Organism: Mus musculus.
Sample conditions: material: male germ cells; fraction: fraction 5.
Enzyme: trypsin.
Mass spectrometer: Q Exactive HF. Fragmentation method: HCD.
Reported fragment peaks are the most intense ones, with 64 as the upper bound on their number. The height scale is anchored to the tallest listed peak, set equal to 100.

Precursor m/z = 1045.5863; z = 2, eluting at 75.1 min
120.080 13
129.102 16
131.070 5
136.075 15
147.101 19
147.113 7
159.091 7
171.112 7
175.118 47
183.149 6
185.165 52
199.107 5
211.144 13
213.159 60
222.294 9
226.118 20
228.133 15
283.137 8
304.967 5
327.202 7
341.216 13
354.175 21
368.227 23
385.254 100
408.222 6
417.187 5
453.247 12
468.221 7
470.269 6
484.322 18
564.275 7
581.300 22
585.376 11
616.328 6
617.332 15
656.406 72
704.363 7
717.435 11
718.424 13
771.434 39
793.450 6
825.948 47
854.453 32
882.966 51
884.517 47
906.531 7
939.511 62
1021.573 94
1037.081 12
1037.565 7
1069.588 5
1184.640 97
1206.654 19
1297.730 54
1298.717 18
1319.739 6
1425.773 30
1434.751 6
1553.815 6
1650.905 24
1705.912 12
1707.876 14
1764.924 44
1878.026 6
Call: LVIGGPQQLYHLDATVPLR (high, 99%)
Calculated mass: 2089.1684 Da
Error: -5.0 ppm
Share of listed intensity explained: 82%
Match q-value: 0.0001
Protein match: PIH1 domain-containing protein 1 (Pih1d1, Q9CQJ2)
Protein positions: 244-262
Precursor neutral mass: 2089.158 Da
Explained peaks: 136.075 [imm(Y)], 171.112 [IG internal], 175.118 [y1], 183.149 [PL-CO internal], 185.165 [a2], 211.144 [PL internal], 213.159 [b2], 226.118 [PQ internal], 228.133 [IGG internal], 283.137 [GPQ internal], 327.202 [VIGG internal], 354.175 [PQQ internal], 368.227 [y3-NH3], 385.254 [y3], 484.322 [y4], 585.376 [y5], 656.406 [y6], 771.434 [y7], 793.450 [b8], 825.948 [y14 2+], 854.453 [y15 2+], 882.966 [y16 2+], 884.517 [y8], 906.531 [b9], 939.511 [y17 2+], 1021.573 [y9], 1037.081 [p-NH3 2+], 1069.588 [b10], 1184.640 [y10], 1206.654 [b11], 1297.730 [y11], 1319.739 [b12], 1425.773 [y12], 1434.751 [b13], 1553.815 [y13], 1650.905 [y14], 1705.912 [b16], 1764.924 [y16], 1878.026 [y17]